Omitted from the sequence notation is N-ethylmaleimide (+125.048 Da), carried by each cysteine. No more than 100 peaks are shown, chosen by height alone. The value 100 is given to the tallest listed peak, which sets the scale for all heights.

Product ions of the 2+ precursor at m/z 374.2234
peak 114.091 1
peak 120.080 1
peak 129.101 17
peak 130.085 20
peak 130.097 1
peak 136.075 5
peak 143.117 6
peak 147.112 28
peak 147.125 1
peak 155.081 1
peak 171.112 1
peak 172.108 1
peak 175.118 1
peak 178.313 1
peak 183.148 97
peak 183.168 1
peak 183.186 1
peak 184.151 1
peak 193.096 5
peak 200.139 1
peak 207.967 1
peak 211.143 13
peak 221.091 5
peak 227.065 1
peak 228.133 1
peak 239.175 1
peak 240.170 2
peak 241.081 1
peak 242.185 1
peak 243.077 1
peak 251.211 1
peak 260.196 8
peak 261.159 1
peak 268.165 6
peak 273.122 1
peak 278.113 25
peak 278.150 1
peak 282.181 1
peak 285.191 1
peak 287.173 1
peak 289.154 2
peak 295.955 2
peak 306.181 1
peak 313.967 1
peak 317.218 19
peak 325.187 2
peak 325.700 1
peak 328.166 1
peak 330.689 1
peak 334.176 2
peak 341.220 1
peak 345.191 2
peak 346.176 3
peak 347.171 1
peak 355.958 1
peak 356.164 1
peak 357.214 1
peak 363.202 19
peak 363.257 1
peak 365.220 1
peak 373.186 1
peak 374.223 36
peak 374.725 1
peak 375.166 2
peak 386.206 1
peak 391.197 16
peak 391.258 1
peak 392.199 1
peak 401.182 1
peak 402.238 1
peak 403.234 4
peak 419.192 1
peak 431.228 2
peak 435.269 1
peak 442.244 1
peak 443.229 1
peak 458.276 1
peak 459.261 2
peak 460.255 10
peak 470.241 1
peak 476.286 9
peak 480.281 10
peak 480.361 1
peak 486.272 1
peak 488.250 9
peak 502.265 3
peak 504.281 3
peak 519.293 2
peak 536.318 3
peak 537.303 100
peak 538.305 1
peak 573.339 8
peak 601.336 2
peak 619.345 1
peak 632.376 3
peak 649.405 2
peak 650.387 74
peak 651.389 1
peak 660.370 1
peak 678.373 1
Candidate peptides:
- PIGYGIK (confident)
PTMs: none; Calculated mass: 746.4327 Da; Backbone bonds with an ion: 6 of 6; Specificity: one end was not made by the enzyme; Order not fixed by the main ion series: none
Annotated peaks: 129.10 y1-H2O, 130.09 y1-NH3, 136.08 immonium Y, 143.12 int(IG-CO), 147.11 y1, 171.11 int(IG), 183.15 a2, 184.15 a2 M+1, 193.10 int(GY-CO), 211.14 b2, 221.09 int(GY), 240.17 a3, 242.19 y2-H2O, 260.20 y2, 268.17 b3, 278.11 int(GYG), 317.22 y3, 325.70 y6 2+, 334.18 int(IGY), 365.22 p-H2O 2+, 374.22 p 2+, 374.73 p 2+ M+1, 391.20 int(IGYG), 392.20 int(IGYG) M+1, 403.23 a4, 431.23 b4, 460.26 a5, 470.24 b5-H2O, 480.28 y4, 488.25 b5, 537.30 y5, 538.31 y5 M+1, 573.34 a6, 601.34 b6, 650.39 y6, 651.39 y6 M+1

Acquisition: The study covers Yarrowia lipolytica and Rhodotorula toruloides. Sample conditions: strain: IFO0880; material: cells; method: label-free data-dependent acquisition, Orbitrap Fusion Lumos. Digested with trypsin. These are HCD spectra.